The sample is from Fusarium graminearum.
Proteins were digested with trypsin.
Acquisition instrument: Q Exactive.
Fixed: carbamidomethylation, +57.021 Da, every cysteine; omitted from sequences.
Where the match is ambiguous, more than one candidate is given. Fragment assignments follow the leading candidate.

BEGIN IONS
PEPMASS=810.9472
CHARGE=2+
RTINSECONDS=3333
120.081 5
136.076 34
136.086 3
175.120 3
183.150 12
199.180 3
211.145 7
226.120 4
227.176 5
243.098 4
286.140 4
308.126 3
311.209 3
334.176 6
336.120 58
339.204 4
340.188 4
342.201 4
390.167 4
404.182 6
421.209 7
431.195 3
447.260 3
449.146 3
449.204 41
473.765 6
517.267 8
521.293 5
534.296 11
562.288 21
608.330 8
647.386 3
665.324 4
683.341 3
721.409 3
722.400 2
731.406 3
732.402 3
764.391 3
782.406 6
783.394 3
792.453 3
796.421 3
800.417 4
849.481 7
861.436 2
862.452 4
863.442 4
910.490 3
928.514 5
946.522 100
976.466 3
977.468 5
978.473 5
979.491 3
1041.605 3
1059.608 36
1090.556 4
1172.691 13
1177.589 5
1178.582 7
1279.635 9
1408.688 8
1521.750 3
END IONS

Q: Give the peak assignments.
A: 521.293 (y5), 608.330 (y6), 721.409 (y7), 792.453 (y8), 946.522 (y10), 473.765 (y10²⁺), 1059.608 (y11), 1172.691 (y12), 336.120 (b3), 449.204 (b4), 562.288 (b5), 928.514 (y10-H2O), 1041.605 (y11-H2O), 431.195 (b4-H2O), 308.126 (a3), 421.209 (a4), 534.296 (a5), 183.150 (LP-CO internal), 199.180 (LI-CO internal), 211.145 (LP internal), 226.120 (PGA internal), 227.176 (LI internal), 334.176 (GYL internal), 339.204 (LPGA internal), 447.260 (GYLI internal), 136.076 (imm. Y)

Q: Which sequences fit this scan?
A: DGYLILPGALSSSTVK (99%)

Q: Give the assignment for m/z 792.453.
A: Ion y8 is the peak at m/z 792.453: the last 8 residues (ALSSSTVK), charge 1+.